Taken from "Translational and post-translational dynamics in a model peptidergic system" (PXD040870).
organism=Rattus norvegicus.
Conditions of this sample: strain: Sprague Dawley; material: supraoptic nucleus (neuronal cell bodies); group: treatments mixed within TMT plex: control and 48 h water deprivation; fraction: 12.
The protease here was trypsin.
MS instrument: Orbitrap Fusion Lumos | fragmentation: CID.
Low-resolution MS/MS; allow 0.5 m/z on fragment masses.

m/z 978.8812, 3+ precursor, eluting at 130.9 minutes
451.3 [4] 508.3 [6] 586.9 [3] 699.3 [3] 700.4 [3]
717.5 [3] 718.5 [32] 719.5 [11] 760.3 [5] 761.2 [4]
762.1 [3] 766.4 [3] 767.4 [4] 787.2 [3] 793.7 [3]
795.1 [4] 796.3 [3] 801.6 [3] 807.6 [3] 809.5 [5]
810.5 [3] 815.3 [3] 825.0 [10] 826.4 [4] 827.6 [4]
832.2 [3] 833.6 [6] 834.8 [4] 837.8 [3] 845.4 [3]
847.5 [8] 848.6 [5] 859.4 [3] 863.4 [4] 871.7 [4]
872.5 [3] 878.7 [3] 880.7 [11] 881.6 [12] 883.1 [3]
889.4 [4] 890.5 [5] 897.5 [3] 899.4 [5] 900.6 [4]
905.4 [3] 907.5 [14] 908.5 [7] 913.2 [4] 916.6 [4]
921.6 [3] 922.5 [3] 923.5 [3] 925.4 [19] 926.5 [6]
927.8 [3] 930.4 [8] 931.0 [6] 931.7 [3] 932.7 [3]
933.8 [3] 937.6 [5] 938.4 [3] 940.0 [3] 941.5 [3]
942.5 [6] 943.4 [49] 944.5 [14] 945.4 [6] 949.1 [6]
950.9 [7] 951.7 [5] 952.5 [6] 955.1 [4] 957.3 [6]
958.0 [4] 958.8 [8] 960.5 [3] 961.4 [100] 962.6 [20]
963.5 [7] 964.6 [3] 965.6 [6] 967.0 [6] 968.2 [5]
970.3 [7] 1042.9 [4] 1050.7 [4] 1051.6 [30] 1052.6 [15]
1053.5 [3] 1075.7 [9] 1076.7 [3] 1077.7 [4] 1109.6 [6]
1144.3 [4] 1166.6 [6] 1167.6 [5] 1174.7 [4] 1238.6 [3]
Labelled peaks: y1 = 451.3 | y2 = 508.3 | y4 = 718.5 | y5 = 847.5 | y7 = 1075.7 | y8 = 1174.7 | b5 = 833.6 | b7 or y17²⁺ = 1051.6 | y4 13C = 719.5 | y5 13C = 848.6 | y7 13C = 1076.7
Ranking: {"(tmtpro)-LGETQFAPGQWAGIVLDEPIGK(tmtpro)": 0.99}
Molecular formula: C123[13C]14H214N28[15N]4O38
Theoretical neutral mass: 2933.6148 Da
Intensity explained: 17%
Backbone bonds with an ion: 7 of 21
Residues the ladder does not order: L1-Q5, F6-I14, L16-D17, P19-I20